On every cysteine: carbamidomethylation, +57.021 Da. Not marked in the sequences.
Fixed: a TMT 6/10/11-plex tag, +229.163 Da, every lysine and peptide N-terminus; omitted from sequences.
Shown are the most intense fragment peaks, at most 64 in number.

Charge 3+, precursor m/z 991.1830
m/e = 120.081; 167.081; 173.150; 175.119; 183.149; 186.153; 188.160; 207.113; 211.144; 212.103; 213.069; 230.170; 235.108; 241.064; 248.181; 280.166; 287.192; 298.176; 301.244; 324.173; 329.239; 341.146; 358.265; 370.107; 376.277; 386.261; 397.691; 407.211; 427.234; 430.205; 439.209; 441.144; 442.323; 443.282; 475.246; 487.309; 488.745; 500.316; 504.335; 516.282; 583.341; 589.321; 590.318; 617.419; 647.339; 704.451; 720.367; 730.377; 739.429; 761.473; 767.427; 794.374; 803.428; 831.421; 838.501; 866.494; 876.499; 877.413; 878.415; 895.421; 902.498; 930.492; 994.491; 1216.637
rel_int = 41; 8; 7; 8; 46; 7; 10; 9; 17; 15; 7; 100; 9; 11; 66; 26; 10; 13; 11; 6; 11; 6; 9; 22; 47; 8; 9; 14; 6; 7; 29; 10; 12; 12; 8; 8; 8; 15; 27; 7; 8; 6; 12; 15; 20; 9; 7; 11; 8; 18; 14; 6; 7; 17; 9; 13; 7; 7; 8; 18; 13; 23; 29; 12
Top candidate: GVGM(+15.99)GM(+15.99)TVPISFAVFPNEDGSLQK, probability 0.99
Modified residues: oxidation on M4 and oxidation on M6 | Molecular formula: C126[13C]8H213N29[15N]2O40S2 | Share of listed intensity explained: 53% | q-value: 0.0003 | From protein: Heme-binding protein 1 (Hebp1, A0A9K3Y6Z3) | Measured neutral mass: 2970.527 Da | Stretches of unproven order: P9-F15, P16-E18
Marked peaks:
376.277: y1
504.335: y2
617.419: y3
704.451: y4
761.473: y5
876.499: y6
1216.637: y9
287.192: b1
386.261: b2
443.282: b3
590.318: b4
647.339: b5
794.374: b6
895.421: b7
994.491: b8
487.309: y2-NH3
583.341: b5-CH4SO
730.377: b6-CH4SO
831.421: b7-CH4SO
877.413: b7-H2O
930.492: b8-CH4SO
358.265: a2
280.166: internal TVP-H2O
298.176: internal TVP
341.146: internal PNE
516.282: internal PISFA
120.081: imm F
230.170: cleaved tag
878.415: b7-H2O M+1

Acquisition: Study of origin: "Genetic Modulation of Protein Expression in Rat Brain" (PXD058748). Species: Rattus norvegicus. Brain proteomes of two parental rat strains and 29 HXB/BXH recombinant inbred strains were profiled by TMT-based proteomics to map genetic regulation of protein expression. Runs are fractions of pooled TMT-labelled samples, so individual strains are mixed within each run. Recorded for this sample: material: whole brain. The digest was prepared with trypsin. Fragmentation: HCD; instrument: Orbitrap Fusion.